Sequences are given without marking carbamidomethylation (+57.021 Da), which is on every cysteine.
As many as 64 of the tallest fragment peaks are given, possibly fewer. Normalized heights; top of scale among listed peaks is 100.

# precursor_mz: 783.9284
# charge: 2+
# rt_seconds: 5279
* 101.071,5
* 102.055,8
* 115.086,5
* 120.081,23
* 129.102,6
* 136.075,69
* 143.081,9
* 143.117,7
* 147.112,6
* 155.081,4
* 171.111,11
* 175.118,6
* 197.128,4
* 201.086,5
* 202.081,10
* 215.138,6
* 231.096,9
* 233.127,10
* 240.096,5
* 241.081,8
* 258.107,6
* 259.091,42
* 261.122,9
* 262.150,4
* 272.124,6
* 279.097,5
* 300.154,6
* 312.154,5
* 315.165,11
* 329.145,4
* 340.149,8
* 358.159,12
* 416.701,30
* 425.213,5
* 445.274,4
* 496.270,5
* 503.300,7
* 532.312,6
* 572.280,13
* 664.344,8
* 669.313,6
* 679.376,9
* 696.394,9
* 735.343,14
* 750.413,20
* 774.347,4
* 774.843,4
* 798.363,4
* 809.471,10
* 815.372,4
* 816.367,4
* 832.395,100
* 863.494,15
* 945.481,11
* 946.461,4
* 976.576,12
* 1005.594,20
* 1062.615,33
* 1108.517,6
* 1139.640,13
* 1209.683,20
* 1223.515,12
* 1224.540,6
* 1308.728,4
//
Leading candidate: VAEQYLLAFSNIAK - 99%
Modified residues: none
Formula: C73H115N17O21
Calculated monoisotopic mass: 1565.8453 Da
Precursor error: -2.0 ppm
Share of listed intensity explained: 31%
Backbone bonds with an ion: 10 of 13
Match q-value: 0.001
Measured neutral mass: 1565.842 Da
Interpreted peaks: 147.112: y1 +K, 445.274: y4 +NIA, 532.312: y5 +S, 679.376: y6 +F, 750.413: y7 +A, 863.494: y8 +L, 976.576: y9 +L, 1139.640: y10 +Y, 171.111: b2 +VA, 300.154: b3 +E, 129.102: y1-H2O, 143.117: a2, 315.165: internal SNI, 329.145: internal AEQ, 101.071: Q immonium, 102.055: E immonium, 120.081: F immonium, 136.075: Y immonium

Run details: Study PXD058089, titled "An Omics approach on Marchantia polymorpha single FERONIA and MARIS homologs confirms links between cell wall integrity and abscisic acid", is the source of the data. This one is from Marchantia polymorpha. Sample details: run type: fraction series; material: thallus with rhizoids; pooled conditions: Tak-1, Tak-2, Mpfer-1, Mpmri-1; extract: strong cation exchange fractionation; fraction: SCX fraction 6. Digestion of the proteins employed trypsin. Data were collected with HCD fragmentation on Q Exactive Plus.